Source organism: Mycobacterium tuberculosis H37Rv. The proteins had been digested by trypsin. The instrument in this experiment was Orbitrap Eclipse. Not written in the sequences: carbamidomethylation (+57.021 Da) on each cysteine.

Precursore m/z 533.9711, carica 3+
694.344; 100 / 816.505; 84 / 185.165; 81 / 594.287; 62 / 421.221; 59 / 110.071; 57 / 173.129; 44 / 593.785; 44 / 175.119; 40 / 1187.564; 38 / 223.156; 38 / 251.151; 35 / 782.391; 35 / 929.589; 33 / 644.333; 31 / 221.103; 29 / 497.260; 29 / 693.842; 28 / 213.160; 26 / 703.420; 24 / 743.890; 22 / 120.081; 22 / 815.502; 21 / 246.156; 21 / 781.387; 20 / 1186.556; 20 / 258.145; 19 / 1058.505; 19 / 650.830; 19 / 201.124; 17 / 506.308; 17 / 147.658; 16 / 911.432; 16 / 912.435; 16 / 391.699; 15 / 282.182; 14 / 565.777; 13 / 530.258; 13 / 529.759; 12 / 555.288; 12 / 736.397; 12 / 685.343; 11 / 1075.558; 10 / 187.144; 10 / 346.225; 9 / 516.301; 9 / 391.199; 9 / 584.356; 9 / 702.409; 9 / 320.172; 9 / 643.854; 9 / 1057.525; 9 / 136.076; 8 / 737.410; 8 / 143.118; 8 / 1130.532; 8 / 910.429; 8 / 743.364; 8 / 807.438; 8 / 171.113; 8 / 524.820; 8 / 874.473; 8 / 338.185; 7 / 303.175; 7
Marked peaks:
* 175.119 = y1
* 737.410 = y6
* 874.473 = y7
* 643.854 = y11(2+)
* 201.124 = b2
* 173.129 = a2
* 110.071 = imm. H
Sequences that fit:
1) LSIIDIAHSHQPLR (high, 90%)
Calculated monoisotopic mass: 1598.8893 Da
Bonds covered: 5 of 13
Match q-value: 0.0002
From protein: Putative asparagine synthetase [glutamine-hydrolyzing] (asnB, P9WN33)
Position in protein: 61-74
Organism: Mycobacterium tuberculosis
Order not shown by the fragments: L1-S2, I4-A7, S9-L13
Probable second peptide in the scan: IVSIGAFEHFGHQR/3 at m/z 533.28, with b2 213.160, y4 497.260, y5 644.333, y6 781.387, y7 910.429